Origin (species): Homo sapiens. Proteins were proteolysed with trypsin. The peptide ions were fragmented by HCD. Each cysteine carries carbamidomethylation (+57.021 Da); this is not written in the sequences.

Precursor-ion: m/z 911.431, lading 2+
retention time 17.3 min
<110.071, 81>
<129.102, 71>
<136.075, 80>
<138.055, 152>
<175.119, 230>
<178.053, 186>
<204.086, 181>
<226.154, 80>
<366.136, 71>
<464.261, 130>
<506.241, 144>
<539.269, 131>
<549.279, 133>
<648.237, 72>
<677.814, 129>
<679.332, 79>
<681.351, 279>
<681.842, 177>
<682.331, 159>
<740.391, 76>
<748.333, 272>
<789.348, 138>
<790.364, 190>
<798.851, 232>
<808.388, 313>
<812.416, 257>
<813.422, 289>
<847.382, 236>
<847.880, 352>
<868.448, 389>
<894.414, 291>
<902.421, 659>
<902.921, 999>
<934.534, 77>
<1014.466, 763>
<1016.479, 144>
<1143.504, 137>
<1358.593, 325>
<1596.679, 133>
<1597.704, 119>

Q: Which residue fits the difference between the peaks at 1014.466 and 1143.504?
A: Gap of 129.038 observed, consistent with residue mass 129.043 for glutamate (E).

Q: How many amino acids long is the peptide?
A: It contains 16 residues.

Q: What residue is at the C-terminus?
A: Arginine (R).

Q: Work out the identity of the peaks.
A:
y1 +R	175.119
y4 +AME	506.241
y7 +GPE	789.348
y9 +PQ	1014.466
y10 +E	1143.504
y12 +SQ	1358.593
y13²⁺ +H	748.333
y14 +T	1596.679
y14²⁺	798.851
y15²⁺ +P	847.382
b2 +KP	226.154
b4 +TH	464.261
b7 +SQE	808.388
b9-NH3	1016.479
prec-H2O²⁺	902.421
prec-NH3²⁺	902.921
imm H	110.071
y15²⁺ iso1	847.880

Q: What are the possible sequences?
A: KPTHSQEPQGPEAMER 99%

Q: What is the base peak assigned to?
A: The identity of the m/z 902.921 peak is prec-NH3²⁺: the whole peptide after loss of ammonia.

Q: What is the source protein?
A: DNA-directed RNA polymerase I subunit RPA1 (POLR1A, O95602), residues 1485 to 1500.

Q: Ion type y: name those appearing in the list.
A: y1, y4, y7, y9, y10, y12, y13, y14 and y15.

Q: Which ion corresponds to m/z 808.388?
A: m/z 808.388 is b7: the first 7 residues (KPTHSQE), charge 1+.